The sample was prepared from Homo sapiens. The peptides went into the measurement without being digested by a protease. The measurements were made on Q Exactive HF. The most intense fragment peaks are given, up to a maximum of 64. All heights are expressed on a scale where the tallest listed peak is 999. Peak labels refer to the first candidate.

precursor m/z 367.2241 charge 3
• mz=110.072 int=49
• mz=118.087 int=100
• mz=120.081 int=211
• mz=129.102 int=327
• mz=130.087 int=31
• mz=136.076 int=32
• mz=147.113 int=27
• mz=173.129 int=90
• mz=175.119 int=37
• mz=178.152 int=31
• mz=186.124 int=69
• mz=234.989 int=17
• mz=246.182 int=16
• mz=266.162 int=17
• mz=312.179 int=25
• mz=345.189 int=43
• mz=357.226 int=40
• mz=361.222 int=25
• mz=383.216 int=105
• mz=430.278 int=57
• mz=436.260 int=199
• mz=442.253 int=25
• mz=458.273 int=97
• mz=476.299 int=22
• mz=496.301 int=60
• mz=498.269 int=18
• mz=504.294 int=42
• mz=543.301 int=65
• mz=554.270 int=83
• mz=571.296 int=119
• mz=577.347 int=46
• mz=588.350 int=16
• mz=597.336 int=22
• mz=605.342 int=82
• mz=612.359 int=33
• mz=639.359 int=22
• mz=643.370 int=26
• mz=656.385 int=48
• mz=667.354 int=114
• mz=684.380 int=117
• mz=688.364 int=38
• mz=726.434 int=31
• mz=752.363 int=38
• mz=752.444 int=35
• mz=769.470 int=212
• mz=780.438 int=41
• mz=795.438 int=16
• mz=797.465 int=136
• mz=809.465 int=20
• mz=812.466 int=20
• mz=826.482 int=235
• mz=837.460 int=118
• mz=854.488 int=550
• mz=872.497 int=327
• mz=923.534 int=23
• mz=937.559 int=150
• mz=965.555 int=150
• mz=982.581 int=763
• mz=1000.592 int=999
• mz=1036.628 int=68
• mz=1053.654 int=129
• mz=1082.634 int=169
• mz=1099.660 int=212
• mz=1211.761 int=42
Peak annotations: y1 (118.087), y2 (246.182), b3 (442.253), b4 (571.296), b5 (684.380), b6 (797.465), b7 (854.488), b8 (982.581), b4-NH3 (554.270), b5-NH3 (667.354), b6-NH3 (780.438), b7-NH3 (837.460), b8-NH3 (965.555), a4 (543.301), a5 (656.385), a6 (769.470), precursor-H2O+++ (361.222), precursor (1099.660)
Ranked matches:
1. RERELLGKV [99%]
Share of listed intensity explained: 41% | Cleavages seen: 6 of 8 | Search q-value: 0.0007 | Source protein: Extended synaptotagmin-1 (ESYT1, Q9BSJ8) | Position in protein: 1068-1076 | Residues whose order the peaks leave open: R1-R3